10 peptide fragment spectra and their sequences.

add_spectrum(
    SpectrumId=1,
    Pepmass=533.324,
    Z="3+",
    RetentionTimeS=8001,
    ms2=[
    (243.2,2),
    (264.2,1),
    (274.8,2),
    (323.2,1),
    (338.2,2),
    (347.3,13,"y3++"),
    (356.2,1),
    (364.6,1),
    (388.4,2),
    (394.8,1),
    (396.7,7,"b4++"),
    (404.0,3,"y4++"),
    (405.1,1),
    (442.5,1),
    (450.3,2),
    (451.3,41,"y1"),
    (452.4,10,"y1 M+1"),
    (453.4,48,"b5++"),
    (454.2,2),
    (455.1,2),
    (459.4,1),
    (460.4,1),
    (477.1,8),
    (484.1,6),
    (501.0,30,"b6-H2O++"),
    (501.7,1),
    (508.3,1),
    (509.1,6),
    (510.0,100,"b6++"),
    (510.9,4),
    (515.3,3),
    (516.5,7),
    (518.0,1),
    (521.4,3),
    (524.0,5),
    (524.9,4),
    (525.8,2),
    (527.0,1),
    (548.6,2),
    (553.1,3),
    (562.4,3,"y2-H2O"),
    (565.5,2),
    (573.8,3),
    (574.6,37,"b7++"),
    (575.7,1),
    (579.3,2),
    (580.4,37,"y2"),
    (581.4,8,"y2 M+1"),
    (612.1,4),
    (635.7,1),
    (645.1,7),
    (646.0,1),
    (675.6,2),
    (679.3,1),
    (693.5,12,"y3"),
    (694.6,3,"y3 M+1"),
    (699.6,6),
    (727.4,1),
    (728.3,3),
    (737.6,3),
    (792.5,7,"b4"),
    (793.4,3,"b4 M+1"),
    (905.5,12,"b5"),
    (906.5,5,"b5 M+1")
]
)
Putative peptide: (+304.21)-MDQLLLEK(+304.21), 0.98

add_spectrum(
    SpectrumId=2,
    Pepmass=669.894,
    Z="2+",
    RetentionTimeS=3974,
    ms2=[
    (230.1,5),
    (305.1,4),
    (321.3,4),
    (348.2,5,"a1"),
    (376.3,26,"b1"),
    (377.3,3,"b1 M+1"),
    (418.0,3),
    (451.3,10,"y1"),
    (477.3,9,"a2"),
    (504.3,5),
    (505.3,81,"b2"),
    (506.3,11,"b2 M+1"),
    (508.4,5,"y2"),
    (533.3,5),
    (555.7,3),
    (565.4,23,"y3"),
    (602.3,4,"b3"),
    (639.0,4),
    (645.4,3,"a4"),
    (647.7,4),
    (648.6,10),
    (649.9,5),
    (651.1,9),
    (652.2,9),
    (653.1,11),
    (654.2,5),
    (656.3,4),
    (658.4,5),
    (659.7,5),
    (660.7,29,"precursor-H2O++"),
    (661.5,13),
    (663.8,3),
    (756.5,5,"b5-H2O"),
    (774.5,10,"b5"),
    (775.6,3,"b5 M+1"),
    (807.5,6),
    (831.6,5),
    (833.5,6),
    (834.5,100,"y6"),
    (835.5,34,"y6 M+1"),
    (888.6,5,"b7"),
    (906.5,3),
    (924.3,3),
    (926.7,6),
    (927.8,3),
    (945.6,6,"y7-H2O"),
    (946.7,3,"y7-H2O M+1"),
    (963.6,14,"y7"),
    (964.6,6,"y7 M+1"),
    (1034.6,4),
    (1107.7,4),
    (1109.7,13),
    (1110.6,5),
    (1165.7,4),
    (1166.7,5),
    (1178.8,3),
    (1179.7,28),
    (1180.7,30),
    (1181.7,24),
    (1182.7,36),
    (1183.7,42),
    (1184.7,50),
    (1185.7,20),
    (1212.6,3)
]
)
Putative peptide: (+304.21)-AEPATGGK(+304.21), 0.98

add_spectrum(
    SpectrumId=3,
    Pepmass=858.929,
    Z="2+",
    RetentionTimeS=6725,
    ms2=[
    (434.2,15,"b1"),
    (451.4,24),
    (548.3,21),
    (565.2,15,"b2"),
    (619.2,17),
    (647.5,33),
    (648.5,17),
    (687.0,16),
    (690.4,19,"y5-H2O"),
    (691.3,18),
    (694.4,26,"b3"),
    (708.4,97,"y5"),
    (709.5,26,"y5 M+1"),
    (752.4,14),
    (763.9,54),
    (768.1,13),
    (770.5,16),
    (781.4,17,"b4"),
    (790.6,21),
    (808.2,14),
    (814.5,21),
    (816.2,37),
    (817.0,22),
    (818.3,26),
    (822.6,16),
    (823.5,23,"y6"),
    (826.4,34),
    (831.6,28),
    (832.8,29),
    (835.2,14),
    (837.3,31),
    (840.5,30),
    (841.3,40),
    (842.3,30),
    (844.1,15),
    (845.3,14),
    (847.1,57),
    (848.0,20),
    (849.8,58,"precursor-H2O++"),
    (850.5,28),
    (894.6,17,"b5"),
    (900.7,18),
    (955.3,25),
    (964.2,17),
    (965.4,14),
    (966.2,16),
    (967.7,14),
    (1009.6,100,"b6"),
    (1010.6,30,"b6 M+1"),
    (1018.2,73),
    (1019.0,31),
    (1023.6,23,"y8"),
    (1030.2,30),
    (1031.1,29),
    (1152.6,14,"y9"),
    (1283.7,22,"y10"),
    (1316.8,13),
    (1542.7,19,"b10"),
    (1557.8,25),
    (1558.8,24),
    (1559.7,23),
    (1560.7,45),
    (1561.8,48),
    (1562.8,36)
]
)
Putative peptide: (+304.21)-EMESIDQYIER, 0.99

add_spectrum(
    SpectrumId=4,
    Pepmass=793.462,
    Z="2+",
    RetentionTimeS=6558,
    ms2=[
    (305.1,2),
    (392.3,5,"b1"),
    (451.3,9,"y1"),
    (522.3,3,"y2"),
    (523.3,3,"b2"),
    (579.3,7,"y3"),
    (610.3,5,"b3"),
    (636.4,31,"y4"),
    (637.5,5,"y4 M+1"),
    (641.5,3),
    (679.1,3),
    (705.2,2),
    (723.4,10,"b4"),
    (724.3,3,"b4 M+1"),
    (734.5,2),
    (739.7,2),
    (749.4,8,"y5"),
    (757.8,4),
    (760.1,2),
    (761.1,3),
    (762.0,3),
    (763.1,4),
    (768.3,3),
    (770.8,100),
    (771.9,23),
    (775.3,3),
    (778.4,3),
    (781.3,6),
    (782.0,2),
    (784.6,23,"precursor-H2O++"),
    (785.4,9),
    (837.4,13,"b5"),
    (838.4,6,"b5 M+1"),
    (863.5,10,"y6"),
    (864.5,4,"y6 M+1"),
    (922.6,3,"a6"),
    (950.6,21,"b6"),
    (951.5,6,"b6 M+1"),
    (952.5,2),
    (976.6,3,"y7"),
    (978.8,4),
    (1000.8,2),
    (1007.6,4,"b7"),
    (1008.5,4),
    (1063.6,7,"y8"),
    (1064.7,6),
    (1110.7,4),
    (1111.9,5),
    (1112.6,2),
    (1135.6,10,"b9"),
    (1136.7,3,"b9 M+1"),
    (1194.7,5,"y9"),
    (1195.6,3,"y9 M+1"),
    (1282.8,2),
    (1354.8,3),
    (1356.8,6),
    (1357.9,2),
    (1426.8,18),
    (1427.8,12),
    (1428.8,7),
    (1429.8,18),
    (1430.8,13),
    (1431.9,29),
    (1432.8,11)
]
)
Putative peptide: (+304.21)-SMSLNIGGAK(+304.21), 0.99

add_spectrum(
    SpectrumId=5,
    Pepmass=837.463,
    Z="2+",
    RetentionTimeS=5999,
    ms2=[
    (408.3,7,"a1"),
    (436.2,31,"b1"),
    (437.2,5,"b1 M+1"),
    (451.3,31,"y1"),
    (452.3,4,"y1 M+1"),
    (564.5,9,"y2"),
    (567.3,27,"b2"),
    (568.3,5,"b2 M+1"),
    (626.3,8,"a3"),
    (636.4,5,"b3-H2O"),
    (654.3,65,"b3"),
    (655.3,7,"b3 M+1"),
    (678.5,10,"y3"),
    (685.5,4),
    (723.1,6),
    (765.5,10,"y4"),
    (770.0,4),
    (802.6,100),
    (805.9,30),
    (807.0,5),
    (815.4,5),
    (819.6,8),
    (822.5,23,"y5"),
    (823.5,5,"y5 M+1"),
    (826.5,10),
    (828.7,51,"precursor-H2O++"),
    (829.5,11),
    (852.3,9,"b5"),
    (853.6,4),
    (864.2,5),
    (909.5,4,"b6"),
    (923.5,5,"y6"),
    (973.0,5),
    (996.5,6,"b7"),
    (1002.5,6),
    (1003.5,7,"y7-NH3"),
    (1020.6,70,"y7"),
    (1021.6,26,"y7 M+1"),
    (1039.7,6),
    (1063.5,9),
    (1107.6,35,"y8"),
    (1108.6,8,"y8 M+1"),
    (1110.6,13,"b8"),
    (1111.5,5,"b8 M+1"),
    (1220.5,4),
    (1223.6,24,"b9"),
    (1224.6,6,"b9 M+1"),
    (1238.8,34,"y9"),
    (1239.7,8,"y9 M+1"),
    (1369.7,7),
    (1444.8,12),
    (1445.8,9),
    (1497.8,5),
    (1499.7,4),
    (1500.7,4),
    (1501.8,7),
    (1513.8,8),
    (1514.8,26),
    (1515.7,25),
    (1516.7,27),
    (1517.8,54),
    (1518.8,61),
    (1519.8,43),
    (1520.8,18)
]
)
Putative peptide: (+304.21)-MMSPTGSNLK(+304.21), 0.99

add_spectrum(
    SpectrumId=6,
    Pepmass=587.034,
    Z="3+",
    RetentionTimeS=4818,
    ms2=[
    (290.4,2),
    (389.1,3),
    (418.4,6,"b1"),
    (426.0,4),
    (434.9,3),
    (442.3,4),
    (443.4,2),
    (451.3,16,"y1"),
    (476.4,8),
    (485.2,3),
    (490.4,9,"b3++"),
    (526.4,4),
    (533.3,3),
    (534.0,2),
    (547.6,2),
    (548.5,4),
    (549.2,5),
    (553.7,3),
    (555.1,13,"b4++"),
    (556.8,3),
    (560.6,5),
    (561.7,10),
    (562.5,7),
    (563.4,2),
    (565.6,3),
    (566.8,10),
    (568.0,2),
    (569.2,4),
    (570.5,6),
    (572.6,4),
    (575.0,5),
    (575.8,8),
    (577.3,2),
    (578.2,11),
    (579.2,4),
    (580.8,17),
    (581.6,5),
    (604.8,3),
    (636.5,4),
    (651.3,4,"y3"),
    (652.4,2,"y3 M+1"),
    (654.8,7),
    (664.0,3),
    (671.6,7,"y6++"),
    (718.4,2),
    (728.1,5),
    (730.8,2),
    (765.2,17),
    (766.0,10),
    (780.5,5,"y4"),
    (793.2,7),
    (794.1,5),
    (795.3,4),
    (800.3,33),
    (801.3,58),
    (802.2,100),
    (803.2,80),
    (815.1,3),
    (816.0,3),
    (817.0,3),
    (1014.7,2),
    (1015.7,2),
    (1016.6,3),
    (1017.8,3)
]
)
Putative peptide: (+304.21)-LK(+304.21)EEAEK(+304.21), 0.85; none of these, 0.15

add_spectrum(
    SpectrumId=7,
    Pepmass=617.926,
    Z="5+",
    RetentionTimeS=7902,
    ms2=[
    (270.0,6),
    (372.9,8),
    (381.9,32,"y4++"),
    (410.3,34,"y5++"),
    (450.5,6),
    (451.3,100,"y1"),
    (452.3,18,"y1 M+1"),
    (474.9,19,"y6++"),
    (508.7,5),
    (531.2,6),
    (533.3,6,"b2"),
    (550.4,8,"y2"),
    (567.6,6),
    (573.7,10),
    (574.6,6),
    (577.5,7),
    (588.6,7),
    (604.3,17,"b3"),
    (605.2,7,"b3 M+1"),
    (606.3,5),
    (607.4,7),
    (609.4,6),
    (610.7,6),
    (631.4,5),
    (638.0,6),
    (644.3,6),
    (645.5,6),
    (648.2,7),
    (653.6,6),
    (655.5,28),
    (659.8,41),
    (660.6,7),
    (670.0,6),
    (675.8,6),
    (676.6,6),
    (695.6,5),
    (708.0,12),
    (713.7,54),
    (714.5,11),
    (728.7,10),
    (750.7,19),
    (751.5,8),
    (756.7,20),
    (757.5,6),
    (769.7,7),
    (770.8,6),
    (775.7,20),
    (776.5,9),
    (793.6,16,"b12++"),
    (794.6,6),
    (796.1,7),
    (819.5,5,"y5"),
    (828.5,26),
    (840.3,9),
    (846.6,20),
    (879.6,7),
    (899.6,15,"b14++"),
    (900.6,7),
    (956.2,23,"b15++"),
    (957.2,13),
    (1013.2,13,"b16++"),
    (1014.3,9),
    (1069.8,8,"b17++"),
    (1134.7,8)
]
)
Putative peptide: (+304.21)-VEAPSLDVHMDSPDINIEGPDVK(+304.21), 0.99

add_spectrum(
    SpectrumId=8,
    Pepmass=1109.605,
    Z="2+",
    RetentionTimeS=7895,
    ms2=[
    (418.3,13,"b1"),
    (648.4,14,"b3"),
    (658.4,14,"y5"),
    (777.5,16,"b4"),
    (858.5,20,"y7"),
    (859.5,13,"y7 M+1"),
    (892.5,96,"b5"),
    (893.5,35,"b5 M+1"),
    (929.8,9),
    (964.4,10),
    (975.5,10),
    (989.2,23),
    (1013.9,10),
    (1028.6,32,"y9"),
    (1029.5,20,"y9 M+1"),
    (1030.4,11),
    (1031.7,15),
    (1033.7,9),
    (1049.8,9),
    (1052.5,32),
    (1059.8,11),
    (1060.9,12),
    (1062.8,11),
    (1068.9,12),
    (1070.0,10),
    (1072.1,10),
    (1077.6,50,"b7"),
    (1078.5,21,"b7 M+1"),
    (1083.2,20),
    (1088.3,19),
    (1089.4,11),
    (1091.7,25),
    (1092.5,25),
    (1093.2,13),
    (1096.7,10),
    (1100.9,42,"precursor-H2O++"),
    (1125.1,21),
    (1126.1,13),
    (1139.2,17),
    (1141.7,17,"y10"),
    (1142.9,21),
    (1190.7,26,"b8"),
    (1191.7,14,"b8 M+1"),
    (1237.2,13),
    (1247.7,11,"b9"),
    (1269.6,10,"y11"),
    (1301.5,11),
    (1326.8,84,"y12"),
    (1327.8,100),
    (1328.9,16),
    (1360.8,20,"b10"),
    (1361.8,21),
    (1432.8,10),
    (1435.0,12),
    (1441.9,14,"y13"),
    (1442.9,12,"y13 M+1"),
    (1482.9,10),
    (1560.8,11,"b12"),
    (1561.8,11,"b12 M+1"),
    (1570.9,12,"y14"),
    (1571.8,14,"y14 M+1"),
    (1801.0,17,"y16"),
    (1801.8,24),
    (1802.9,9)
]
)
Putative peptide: (+304.21)-LTEEDGQLGIAELELQR, 0.99

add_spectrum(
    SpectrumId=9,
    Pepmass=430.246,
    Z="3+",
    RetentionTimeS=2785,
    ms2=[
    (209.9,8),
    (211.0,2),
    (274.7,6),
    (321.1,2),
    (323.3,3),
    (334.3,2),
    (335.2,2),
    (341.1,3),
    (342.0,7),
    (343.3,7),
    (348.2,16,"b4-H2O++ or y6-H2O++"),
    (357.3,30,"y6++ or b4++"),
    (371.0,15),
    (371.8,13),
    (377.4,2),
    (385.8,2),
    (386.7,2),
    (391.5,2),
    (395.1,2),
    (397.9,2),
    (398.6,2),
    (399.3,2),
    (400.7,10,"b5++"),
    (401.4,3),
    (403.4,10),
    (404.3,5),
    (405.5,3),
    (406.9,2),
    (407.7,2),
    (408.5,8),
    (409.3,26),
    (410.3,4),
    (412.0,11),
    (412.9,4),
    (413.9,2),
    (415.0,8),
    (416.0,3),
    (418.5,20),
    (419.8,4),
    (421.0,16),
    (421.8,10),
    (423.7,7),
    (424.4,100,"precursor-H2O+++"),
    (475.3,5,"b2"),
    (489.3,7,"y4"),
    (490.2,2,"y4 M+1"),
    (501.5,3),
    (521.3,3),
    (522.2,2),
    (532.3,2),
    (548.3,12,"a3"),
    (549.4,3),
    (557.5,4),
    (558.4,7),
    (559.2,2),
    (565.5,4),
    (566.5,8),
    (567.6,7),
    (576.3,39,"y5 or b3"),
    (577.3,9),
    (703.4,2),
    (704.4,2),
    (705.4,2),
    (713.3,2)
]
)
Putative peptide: (+304.21)-VATHSSNIR, 0.95

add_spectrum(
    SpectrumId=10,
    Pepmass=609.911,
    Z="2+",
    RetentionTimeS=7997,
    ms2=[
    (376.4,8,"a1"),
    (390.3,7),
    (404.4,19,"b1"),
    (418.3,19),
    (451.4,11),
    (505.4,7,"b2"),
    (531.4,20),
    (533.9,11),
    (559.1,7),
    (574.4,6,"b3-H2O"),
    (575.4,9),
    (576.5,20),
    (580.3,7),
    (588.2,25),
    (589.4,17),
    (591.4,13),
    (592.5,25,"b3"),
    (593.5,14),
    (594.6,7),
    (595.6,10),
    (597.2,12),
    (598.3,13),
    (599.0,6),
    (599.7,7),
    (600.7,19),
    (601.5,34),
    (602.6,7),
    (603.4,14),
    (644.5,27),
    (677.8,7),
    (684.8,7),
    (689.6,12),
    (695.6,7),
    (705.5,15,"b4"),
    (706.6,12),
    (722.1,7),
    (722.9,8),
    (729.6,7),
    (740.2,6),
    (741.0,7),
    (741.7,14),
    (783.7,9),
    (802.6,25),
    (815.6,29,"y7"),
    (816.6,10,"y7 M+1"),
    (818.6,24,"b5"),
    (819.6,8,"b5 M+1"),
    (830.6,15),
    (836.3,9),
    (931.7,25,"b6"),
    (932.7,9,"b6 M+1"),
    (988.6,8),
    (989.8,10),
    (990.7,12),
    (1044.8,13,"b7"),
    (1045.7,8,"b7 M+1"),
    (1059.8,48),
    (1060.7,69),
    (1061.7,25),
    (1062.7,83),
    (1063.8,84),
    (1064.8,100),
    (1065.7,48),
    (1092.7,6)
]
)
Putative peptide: (+304.21)-VTSLILIR, 0.90

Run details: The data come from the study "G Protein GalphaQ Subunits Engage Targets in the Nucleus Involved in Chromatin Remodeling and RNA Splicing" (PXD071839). Taxonomy: Homo sapiens. Conditions of this sample: strain: HEK293A; material: cells; extract: streptavidin pulldown of biotinylated proteins; multiplexed conditions: Galphaq(Q209L)-TurboID, Galphaq(wild type)-TurboID, TurboID-CaaX control. Digestion protease: trypsin. Fragmentation by CID; spectra measured on Orbitrap Fusion. Fragments were measured at unit resolution, so match them within 0.5 m/z.